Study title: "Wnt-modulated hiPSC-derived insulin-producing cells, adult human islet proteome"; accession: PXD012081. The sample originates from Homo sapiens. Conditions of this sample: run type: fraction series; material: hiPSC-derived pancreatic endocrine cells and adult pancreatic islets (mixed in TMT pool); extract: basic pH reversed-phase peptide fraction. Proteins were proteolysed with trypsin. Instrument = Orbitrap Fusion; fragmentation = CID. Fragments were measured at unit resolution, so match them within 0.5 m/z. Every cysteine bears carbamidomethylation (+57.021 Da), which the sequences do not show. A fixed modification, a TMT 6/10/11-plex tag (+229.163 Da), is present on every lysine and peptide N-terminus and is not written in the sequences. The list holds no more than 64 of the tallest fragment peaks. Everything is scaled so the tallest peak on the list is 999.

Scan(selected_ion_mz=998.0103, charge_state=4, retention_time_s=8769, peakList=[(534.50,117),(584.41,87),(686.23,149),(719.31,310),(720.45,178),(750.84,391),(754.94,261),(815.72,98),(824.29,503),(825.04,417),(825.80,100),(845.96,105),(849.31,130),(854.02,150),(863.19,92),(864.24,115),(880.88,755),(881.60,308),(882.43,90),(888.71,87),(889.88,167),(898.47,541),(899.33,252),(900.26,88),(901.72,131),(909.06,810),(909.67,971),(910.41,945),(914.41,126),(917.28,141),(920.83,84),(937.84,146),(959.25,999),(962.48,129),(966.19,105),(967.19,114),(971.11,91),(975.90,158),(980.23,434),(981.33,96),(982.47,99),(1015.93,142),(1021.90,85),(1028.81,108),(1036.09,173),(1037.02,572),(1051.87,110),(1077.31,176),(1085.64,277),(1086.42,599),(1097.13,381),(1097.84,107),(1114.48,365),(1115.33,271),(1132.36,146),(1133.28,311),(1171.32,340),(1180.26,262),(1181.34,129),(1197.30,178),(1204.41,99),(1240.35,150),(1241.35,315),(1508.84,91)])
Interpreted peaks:
m/z 584.41: y(3)
m/z 880.88: y(13)²⁺
m/z 909.67: y(14)²⁺
m/z 959.25: y(15)²⁺
m/z 1015.93: y(16)²⁺
m/z 1097.13: y(17)²⁺
m/z 1197.30: y(19)²⁺
m/z 849.31: b(6)
m/z 1508.84: b(12)
m/z 980.23: b(16)²⁺
m/z 1086.42: b(18)²⁺
m/z 1114.48: b(19)²⁺
m/z 1171.32: b(20)²⁺
m/z 910.41: y(6)-H2O
m/z 971.11: b(16)-H2O²⁺
Hits: {"FQSSAVM(+15.99)ALQEASEAYLVGLFEDTNLCAIHAK picked at isotope +1": 0.85, "something else": 0.15}
Calculated mass: 3987.0164 Da
Bond coverage: 10 of 31
From protein: Histone H3.2 (H3C15, Q71DI3)
Organism: Homo sapiens
Observed mass: 3988.012 Da (M+1 peak)
Stretches of unproven order: F1-V6, M7-A12, E14-A15, F21-I29, H30-K32